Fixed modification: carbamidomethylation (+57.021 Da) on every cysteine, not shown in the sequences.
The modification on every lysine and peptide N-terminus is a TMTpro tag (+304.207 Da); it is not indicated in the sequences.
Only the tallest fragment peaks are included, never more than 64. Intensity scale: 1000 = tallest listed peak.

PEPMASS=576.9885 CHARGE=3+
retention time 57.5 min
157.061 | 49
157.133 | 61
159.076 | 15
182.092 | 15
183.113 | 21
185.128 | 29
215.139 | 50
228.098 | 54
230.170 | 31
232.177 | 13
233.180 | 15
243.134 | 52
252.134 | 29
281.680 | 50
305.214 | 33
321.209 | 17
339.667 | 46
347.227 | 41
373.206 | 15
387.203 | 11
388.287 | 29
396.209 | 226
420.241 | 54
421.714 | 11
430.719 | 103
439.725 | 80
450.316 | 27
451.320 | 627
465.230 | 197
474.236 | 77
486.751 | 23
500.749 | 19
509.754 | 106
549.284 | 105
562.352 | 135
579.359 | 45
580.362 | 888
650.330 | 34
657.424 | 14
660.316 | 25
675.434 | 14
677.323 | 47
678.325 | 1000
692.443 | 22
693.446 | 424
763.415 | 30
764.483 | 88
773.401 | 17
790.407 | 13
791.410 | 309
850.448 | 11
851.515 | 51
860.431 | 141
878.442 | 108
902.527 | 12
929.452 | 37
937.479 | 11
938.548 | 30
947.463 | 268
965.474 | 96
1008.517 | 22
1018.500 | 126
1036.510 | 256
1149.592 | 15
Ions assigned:
157.13,int(AL-28)
159.08,int(SA)
185.13,int(AL)
215.14,int(EL-28)
243.13,int(EL)
281.68,y(2)-18^2+
305.21,whole tag
347.23,y(3)^2+
420.24,b(1)
451.32,y(1)
549.28,b(2)
562.35,y(2)-18
580.36,y(2)
650.33,a(3)
660.32,b(3)-18
675.43,y(3)-18
678.33,b(3)
693.45,y(3)
763.42,a(4)
764.48,y(4)
773.40,b(4)-18
791.41,b(4)
850.45,a(5)
851.52,y(5)
860.43,b(5)-18
878.44,b(5)
937.48,a(6)
938.55,y(6)
947.46,b(6)-18
965.47,b(6)
1008.52,a(7)
1018.50,b(7)-18
1036.51,b(7)
1149.59,b(8)
Possible identities:
1) DEELSSALEK, high
Mods: only the fixed ones; Formula: C62[13C]14H127N13[15N]4O27; Intensity explained: 79%; Cleavages seen: 9 of 9; Species: Mus musculus; Order not fixed by the main ion series: none

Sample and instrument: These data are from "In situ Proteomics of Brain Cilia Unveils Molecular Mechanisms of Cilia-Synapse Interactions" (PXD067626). The sample under study is from Mus musculus. Experimental condition: extract: streptavidin-enriched biotinylated proteins; fraction: fraction 2. The enzyme used for digestion was trypsin. Fragmentation used: HCD.